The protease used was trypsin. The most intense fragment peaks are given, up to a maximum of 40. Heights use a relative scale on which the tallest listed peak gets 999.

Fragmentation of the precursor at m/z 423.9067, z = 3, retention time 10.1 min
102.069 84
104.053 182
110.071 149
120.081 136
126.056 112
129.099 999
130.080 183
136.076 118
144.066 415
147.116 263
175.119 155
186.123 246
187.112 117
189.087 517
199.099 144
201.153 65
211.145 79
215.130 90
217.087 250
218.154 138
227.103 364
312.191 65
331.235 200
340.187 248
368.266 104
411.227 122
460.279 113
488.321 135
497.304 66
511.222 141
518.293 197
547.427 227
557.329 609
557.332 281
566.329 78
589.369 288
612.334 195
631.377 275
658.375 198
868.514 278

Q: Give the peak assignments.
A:
| m/z | ion |
|---|---|
| 218.154 | y2 |
| 331.235 | y3 |
| 460.279 | y4 |
| 557.329 | y5 |
| 658.375 | y6 |
| 868.514 | y8 |
| 612.334 | b6 |
| 189.087 | a2 |
| 312.191 | int. PIT |
| 340.187 | int. PEL |
| 411.227 | int. PELA |

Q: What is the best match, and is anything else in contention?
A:
#1 DTGKPITPELAK - 99%

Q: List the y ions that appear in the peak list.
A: y2, y3, y4, y5, y6 and y8.

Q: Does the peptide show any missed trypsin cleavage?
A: No missed sites.